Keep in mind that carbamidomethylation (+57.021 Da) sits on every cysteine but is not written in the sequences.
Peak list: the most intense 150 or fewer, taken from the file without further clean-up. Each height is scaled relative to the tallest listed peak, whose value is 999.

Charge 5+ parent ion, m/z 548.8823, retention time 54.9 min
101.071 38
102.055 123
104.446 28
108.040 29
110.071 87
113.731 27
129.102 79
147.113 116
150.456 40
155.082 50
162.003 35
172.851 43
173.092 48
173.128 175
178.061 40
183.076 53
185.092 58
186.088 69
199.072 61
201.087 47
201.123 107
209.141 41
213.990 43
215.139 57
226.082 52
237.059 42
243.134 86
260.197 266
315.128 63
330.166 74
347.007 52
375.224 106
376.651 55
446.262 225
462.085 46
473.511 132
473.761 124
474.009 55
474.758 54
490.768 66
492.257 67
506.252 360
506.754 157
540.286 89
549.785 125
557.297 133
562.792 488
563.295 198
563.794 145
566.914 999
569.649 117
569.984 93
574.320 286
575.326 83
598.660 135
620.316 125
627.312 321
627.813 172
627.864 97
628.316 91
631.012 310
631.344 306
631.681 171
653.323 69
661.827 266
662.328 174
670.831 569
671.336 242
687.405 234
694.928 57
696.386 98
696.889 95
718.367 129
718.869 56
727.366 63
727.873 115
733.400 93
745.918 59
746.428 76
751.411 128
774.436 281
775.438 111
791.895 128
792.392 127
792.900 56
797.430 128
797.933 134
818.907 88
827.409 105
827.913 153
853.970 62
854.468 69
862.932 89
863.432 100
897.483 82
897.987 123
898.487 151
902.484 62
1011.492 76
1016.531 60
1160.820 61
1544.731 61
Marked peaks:
670.831 b11(2+)
562.792 b9(2+)
506.252 b8(2+)
627.312 b10(2+)
574.320 y5
774.436 y7
661.827 b11-H2O(2+)
260.197 y2
671.336 b11(2+) isotope
687.405 y6
446.262 y4
563.295 b9(2+) isotope
173.128 internal-SL-CO
662.328 b11-H2O(2+) isotope
627.813 b10(2+) isotope
506.754 b8(2+) isotope
827.913 b14(2+) isotope
563.794 b9(2+) 2nd isotope
557.297 y5-NH3
718.367 b12-H2O(2+)
791.895 b13(2+)
792.392 b13(2+) isotope
102.055 imm E
147.113 y1
775.438 y7 isotope
201.123 internal-SL
375.224 y3
827.409 b14(2+)
863.432 b15(2+) isotope
628.316 b10(2+) 2nd isotope
862.932 b15(2+)
818.907 b14-NH3(2+)
110.071 imm H
243.134 internal-EL
575.326 y5 isotope
129.102 b2(2+)
1011.492 b8
330.166 internal-LES
186.088 internal-AN
727.366 b12(2+)
315.128 internal-QAD
1016.531 y9
215.139 internal-EL-CO
718.869 b12-H2O(2+) isotope
792.900 b13(2+) 2nd isotope
183.076 internal-EA-H2O
173.092 internal-EA-CO
201.087 internal-EA
101.071 imm Q
Interpretation: KKHELEMDLESLEAANQSLQADLK
Estimated confidence: 0.99
Other possibilities: n/a
Chemical formula: C116H194N32O42S
Mass error: +0.1 ppm
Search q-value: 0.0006
From protein: Unconventional myosin-XVIIIa (MYO18A, Q92614)
Taxon: Homo sapiens
Measured neutral mass: 2739.375 Da

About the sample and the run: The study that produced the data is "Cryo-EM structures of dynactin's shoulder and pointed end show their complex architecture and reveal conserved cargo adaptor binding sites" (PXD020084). Organism: Homo sapiens. Conditions of this sample: run type: fraction series; material: purified dynactin complex from brain; treatment: BS3 crosslinking; dose: 1.5 mM BS3; time: 2 hours crosslinking at 4 °C; extract: strong cation exchange crosslink enrichment; fraction: SCX fractions 24-27. The proteins underwent trypsin digestion. MS/MS acquired on Orbitrap Fusion Lumos.